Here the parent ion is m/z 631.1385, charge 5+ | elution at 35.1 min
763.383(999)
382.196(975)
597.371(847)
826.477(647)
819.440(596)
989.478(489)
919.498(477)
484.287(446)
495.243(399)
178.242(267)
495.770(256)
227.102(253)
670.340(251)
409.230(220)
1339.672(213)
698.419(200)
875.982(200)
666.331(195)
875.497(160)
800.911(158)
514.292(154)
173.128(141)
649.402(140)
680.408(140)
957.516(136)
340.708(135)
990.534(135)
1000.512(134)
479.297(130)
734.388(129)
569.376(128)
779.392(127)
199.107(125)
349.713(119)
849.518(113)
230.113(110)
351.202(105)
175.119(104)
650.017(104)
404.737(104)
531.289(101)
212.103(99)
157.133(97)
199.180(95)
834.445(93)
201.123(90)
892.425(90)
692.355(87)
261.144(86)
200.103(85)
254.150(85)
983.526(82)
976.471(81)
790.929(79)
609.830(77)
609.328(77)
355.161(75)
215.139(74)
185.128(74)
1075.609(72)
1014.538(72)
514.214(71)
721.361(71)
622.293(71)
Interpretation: RDVLITQMGTAQSIGLKPGPVPEPGAEPHR (99%)
Mods: none
Theoretical neutral mass: 3150.6608 Da
Mass error: -1.5 ppm
Cleavages seen: 19 of 29
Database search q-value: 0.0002
Protein's organism: Homo sapiens
Order not shown by the fragments: R1-L4, T10-A11, P18-V21, G25-E27, P28-H29
Assigned peaks:
y(1)+: 175.119
y(3)+: 409.230
y(6)+: 666.331
y(7)+: 763.383
y(7)++: 382.196
y(8)+: 892.425
y(9)+: 989.478
y(9)++: 495.243
y(13)+: 1339.672
y(13)++: 670.340
y(14)++: 734.388
y(15)++: 790.929
y(16)++: 819.440
y(17)++: 875.982
y(18)++: 919.498
y(19)++: 983.526
b(4)+: 484.287
b(5)+: 597.371
b(6)+: 698.419
b(6)++: 349.713
b(7)+: 826.477
b(8)+: 957.516
b(9)+: 1014.538
b(6)-H2O+: 680.408
b(6)-H2O++: 340.708
b(7)-H2O++: 404.737
b(13)-H2O++: 692.355
b(16)-NH3++: 834.445
a(5)+: 569.376
int SI-CO: 173.128
int PE-CO: 199.107
int AQ: 200.103
int SI: 201.123
int TQ-H2O: 212.103
int IT: 215.139
int PE: 227.102
int TQ: 230.113
int GPV: 254.150
int PGPV: 351.202
int EPGA: 355.161

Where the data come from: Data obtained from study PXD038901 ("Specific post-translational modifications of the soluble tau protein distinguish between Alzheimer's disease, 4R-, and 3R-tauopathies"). The sample under study is from Homo sapiens. Sample conditions: material: post mortem brain cortex. The protease used was trypsin. Precursors were fragmented using HCD; instrument: Orbitrap Fusion Lumos.